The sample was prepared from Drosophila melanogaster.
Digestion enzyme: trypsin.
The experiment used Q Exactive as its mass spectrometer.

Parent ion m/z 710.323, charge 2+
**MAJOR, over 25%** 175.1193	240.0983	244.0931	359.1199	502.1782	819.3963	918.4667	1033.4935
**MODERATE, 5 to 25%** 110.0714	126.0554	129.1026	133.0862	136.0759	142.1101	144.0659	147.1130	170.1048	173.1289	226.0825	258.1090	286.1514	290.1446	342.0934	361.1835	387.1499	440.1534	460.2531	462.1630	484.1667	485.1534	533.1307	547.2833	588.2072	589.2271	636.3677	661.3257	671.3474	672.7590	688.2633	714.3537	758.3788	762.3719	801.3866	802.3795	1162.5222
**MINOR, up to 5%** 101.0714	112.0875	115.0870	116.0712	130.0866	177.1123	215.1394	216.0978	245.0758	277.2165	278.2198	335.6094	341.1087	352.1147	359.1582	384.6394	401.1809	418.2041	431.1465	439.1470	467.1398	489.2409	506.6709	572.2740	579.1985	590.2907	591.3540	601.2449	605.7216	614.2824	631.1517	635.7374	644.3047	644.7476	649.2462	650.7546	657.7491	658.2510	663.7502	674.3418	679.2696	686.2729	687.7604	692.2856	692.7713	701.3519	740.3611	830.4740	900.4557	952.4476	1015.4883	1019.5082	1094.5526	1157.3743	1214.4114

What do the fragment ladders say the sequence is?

Neutral precursor mass: 1418.631 Da, from m/z 710.323 at charge 2+.

y series, reading in from the C-terminus, initial value water plus a proton (19.018):
y1 175.1193: +156.1015 = R
y2 290.1446: +115.0253 = D
y3 361.1835: +71.0389 = A
y4 460.2531: +99.0696 = V
y5 547.2833: +87.0302 = S
y6 661.3257: +114.0424 = N
y7 762.3719: +101.0462 = T
y8 819.3963: +57.0244 = G
y9 918.4667: +99.0704 = V
y10 1033.4935: +115.0268 = D
y11 1162.5222: +129.0287 = E
Taking the last y ion from MH+ leaves 257.12 = possibly A + W, or E + Q

The b series goes from the N-terminus, and its starting value is a proton (1.007):
b1 144.0659: +143.0586 = T with the terminal +42.01
b2 258.1090: +114.0431 = N
b3 387.1499: +129.0409 = E
b4 502.1782: +115.0283 = D
b5 601.2449: +99.0667 = V

For the matched peptide, [Acetyl]-TNEDVGTNSVADR, the calculated mass is 1418.627 Da.

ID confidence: firm
Matched peaks: immonium R-NH3 112.0875 | a1 116.0712 | b1 144.0659 | y1 175.1193 | int(TN) 216.0978 | int(NE-H2O) 226.0825 | b2-H2O 240.0983 | int(NE) 244.0931 | int(ED) 245.0758 | b2 258.1090 | y2 290.1446 | int(NED-H2O) 341.1087 | int(NED) 359.1199 | a3 359.1582 | y3 361.1835 | b3 387.1499 | y4 460.2531 | b4-H2O 484.1667 | b4-NH3 485.1534 | b4 502.1782 | y5 547.2833 | b5 601.2449 | y6-NH3 644.3047 | y6 661.3257 | y7 762.3719 | y8-H2O 801.3866 | y8-NH3 802.3795 | y8 819.3963 | y9-H2O 900.4557 | y9 918.4667 | y10-H2O 1015.4883 | y10 1033.4935 | y11 1162.5222